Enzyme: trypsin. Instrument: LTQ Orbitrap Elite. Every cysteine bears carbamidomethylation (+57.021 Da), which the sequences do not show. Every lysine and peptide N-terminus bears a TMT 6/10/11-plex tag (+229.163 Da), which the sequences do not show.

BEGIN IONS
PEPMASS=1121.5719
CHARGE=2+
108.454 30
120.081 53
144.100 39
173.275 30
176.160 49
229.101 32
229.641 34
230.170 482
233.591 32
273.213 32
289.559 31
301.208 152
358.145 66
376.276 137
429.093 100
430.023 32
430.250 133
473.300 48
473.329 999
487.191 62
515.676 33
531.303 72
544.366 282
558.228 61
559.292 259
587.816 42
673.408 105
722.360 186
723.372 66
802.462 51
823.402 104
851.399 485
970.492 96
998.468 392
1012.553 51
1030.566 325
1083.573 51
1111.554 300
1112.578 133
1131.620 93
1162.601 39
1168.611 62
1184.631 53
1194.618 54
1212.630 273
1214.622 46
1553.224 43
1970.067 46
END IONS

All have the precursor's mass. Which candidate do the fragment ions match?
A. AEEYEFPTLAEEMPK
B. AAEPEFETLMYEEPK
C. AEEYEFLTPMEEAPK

Candidate C. Ion matches (b and y): 8 for A, 3 for B and 11 for C.

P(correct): 0.99
Ion assignments: 120.081 [imm F]; 229.101 [internal PM]; 230.170 [tag ion]; 273.213 [a(1)]; 301.208 [b(1)]; 358.145 [internal PME]; 376.276 [y(1)]; 430.250 [b(2)]; 473.329 [y(2)]; 531.303 [a(3)]; 544.366 [y(3)]; 558.228 [internal PMEEA]; 559.292 [b(3)]; 673.408 [y(4)]; 722.360 [b(4)]; 823.402 [a(5)]; 851.399 [b(5)]; 998.468 [b(6)]; 1111.554 [b(7)]